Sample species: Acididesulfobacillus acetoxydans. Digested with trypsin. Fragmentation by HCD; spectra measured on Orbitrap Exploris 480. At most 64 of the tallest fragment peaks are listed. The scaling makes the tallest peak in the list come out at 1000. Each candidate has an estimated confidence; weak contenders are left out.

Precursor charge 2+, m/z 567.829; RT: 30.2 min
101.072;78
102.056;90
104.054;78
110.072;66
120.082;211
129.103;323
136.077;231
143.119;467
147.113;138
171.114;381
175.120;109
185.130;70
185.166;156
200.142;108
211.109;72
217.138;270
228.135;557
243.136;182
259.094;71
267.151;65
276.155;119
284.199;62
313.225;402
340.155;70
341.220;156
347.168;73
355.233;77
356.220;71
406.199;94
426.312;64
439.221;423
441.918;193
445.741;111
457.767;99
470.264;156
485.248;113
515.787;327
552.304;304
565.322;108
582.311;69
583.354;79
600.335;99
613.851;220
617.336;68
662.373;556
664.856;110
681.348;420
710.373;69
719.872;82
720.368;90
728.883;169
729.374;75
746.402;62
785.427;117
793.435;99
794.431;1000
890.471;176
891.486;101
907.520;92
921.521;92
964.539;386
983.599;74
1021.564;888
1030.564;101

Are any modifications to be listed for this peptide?
Modifications to report: none.

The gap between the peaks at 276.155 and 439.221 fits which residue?
The difference is 163.066, which corresponds to tyrosine (Y), residue mass 163.063.

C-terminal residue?
Lysine (K)

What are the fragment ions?
147.113 y1 +K
276.155 y2 +E
439.221 y3 +Y
552.304 y4 +I
681.348 y5 +E
794.431 y6 +L
907.520 y7 +I
964.539 y8 +G
1021.564 y9 +G
171.114 b2 +LG
228.135 b3 +G
341.220 b4 +I
583.354 b6 +LE
129.103 y1-18
143.119 a2
200.142 a3
313.225 a4
243.136 internal LE
284.199 internal GIL
356.220 internal ILE
406.199 internal EIY
102.056 imm E
136.077 imm Y

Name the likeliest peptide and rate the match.
LGGILEIYEK
How sure: 0.99

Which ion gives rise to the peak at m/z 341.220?
The m/z 341.220 peak is b4, meaning the first 4 residues (LGGI), charge 1+.

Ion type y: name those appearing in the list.
y1, y2, y3, y4, y5, y6, y7, y8 and y9.